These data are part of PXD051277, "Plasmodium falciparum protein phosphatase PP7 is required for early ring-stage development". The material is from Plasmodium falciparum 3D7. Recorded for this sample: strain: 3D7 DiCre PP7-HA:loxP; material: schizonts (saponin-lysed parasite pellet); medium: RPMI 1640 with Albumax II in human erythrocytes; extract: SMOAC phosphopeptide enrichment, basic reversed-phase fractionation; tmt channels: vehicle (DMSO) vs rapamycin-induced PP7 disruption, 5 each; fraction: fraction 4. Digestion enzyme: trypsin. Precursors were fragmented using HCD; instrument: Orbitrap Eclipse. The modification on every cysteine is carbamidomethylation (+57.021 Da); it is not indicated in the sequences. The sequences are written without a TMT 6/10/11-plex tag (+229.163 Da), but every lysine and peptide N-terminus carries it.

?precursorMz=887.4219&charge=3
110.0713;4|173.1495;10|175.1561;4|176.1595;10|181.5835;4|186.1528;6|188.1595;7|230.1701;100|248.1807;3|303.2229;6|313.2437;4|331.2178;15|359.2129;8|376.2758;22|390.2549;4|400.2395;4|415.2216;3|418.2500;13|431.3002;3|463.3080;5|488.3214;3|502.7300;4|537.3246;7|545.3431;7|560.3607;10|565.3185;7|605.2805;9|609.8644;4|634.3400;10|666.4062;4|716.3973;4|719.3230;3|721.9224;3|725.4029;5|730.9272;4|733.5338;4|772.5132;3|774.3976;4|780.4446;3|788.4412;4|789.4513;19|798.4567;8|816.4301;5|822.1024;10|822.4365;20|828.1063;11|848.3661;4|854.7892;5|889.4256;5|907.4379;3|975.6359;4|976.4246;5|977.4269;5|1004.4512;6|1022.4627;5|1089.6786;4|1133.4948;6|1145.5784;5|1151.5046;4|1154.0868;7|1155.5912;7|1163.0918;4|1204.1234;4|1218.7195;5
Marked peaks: cleaved tag 230.1701 | a1 303.2229 | b1 331.2178 | y1 376.2758 | a2 390.2549 | b2-H2O 400.2395 | b2 418.2500 | y3 2+ 431.3002 | y4 2+ 488.3214 | a3 537.3246 | y5 2+ 545.3431 | b3 565.3185 | y6 2+ 609.8644 | b4-H3PO4 634.3400 | y7 2+ 666.4062 | y8-H2O 2+ 721.9224 | y8 2+ 730.9272 | y2 733.5338 | y9 2+ 788.4412 | y4 975.6359 | y5 1089.6786 | y6 1218.7195
Ranking:
#1 TSFS[Phospho]GT[Phospho]DDEIENNQKK	99%
Precursor error: +1.9 ppm | Bond coverage: 12 of 15 | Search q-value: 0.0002